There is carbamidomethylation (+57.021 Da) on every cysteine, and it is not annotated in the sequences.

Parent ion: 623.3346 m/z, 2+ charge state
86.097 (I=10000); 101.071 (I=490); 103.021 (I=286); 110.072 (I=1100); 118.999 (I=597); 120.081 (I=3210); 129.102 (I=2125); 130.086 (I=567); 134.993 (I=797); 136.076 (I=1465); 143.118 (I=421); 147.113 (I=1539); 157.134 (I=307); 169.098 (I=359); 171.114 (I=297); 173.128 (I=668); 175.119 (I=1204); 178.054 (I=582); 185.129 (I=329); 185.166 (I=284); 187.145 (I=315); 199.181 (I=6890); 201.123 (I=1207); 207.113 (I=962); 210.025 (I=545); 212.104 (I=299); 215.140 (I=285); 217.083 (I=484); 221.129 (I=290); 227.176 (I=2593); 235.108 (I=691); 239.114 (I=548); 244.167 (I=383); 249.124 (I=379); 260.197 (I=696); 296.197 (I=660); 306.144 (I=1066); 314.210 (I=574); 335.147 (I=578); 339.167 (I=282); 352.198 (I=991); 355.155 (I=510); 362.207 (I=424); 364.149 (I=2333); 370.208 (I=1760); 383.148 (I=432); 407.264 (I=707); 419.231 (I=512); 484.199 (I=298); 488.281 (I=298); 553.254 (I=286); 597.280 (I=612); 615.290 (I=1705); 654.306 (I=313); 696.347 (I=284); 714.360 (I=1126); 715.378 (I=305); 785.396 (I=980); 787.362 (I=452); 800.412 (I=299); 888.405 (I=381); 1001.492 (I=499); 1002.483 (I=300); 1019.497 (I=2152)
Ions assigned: 370.208 y3 +HTL, 615.290 y6 +GGM, 714.360 y7 +V, 785.396 y8 +A, 1019.497 y10 +SF, 227.176 b2 +II, 314.210 b3 +S, 215.140 y2-H2O, 352.198 y3-H2O, 597.280 y6-H2O, 696.347 y7-H2O, 1001.492 y10-H2O, 296.197 b3-H2O, 199.181 a2, 143.118 internal-AV-CO, 171.114 internal-AV, 173.128 internal-IS-CO, 201.123 internal-IS, 207.113 internal-SF-CO, 235.108 internal-SF, 239.114 internal-HT, 306.144 internal-SFA, 383.148 internal-GGMH, 419.231 internal-ISFA, 86.097 Imm-L/I, 110.072 Imm-H, 120.081 Imm-F
Candidate: IISFAVGGMHTL (confidence 99%)
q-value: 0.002; Species: Saccharomyces cerevisiae; Cleavage: one end was not made by the enzyme; Residues the ladder does not order: G7-M9, H10-L12

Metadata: Species listed for the study: Chlamydomonas reinhardtii and Saccharomyces cerevisiae. The sample: material: cell lysate; medium: full medium with 2% glucose; extract: GFP-Trap co-immunoprecipitation, on-bead tryptic digest. Digestion enzyme: trypsin. Instrument used: Q Exactive HF. Where isotope peaks gave a fragment's charge, it was converted to its singly charged m/z.